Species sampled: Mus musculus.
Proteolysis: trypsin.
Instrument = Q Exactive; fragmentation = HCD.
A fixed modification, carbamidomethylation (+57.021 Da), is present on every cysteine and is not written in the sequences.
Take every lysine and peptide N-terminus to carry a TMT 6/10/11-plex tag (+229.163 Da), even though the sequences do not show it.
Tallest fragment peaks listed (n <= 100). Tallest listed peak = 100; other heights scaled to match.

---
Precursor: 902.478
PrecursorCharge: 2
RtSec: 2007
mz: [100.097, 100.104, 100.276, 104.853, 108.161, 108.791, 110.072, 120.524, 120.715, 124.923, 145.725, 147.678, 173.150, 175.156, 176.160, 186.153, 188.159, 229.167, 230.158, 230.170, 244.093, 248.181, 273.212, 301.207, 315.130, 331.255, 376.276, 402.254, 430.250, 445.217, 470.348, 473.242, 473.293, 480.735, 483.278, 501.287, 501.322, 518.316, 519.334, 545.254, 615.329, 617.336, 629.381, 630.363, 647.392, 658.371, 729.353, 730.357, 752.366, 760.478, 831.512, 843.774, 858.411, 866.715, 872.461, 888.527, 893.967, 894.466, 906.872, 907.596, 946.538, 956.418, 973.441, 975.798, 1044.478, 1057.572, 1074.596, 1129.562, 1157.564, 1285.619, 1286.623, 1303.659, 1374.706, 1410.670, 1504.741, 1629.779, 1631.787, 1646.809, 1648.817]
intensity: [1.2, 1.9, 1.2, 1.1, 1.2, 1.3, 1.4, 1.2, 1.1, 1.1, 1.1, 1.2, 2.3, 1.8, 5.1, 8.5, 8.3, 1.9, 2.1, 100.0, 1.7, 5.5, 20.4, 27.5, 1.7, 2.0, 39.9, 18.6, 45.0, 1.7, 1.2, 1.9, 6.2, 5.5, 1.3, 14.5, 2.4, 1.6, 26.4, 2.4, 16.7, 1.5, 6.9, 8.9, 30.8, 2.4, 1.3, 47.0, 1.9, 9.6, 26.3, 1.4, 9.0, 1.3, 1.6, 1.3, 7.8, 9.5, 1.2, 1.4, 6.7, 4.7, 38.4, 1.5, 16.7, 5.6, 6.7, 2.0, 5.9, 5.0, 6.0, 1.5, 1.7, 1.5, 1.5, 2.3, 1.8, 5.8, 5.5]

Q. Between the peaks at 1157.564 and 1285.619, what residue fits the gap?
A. Spacing 128.055 -> glutamine (Q), residue mass 128.059.

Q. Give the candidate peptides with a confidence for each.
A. AEANDQDAIQE[Methyl]K
Match confidence: highly likely, 90%

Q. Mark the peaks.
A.
230.17	cleaved tag
244.09	int DQ
273.21	a1
301.21	b1
315.13	int EAN
376.28	y1
402.25	a2
430.25	b2
473.29	a3
483.28	b3-H2O
501.29	b3
501.32	y2-H2O
519.33	y2
615.33	b4
629.38	y3-H2O
630.36	y3-NH3
647.39	y3
730.36	b5
760.48	y4
831.51	y5
858.41	b6
893.97	precursor-NH3++
894.47	precursor-NH3++ isotope
946.54	y6
956.42	b7-NH3
973.44	b7
1044.48	b8
1057.57	y7-NH3
1074.60	y7
1129.56	a9
1157.56	b9
1285.62	b10
1286.62	b10 isotope
1303.66	y9
1374.71	y10
1410.67	b11-H2O